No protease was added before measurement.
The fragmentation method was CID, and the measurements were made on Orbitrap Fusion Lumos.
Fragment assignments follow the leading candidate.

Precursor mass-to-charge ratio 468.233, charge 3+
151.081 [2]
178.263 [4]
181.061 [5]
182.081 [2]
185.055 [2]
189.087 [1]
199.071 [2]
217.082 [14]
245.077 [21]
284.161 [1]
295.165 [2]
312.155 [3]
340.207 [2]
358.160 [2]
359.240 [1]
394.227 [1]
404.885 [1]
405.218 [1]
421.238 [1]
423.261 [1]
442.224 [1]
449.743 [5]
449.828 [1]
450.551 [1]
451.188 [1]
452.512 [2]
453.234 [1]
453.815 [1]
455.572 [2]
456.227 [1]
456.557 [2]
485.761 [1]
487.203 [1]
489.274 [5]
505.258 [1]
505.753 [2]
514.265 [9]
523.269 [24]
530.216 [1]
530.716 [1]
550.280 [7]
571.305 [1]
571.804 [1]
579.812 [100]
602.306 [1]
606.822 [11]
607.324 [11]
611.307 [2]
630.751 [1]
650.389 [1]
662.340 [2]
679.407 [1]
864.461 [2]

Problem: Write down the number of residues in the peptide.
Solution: 11 residues long.

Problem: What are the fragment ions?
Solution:
y9++	579.812
y8++	523.269
b2	245.077
a2	217.082
y8-H2O++	514.265
y7-H2O++	449.743
b3	358.160
y2	295.165
b10++	611.307
y1	182.081
y3	423.261
b10-H2O++	602.306
b4	487.203
y5	650.389
y6++	394.227

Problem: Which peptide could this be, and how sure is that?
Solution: DEIEEHNIKIY (almost certain)

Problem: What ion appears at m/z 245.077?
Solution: The peak at m/z 245.077 is b2: the first 2 residues (DE), charge 1+.